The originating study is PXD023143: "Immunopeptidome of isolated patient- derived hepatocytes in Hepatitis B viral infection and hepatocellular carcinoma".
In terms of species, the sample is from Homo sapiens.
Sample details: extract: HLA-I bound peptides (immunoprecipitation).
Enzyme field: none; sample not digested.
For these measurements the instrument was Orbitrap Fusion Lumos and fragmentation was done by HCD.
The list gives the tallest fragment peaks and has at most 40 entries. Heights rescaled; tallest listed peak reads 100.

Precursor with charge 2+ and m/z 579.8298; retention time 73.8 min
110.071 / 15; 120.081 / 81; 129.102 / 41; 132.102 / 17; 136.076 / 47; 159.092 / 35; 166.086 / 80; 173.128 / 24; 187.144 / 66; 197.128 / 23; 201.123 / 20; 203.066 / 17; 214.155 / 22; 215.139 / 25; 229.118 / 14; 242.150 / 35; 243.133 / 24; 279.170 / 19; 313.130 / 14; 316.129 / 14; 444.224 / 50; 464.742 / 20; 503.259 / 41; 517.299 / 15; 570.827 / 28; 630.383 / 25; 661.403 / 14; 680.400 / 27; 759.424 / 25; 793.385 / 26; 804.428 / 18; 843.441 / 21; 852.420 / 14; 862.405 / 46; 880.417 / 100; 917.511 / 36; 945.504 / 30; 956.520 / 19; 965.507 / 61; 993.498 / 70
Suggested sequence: QITLWGSLAAV
Probability correct: 40%
Other candidates: something unlisted 60%
Precursor neutral mass: 1157.645 Da
Interpreted peaks: 159.092 imm. W, 214.155 a2, 242.150 b2, 517.299 y6, 570.827 precursor-H2O^2, 917.511 y9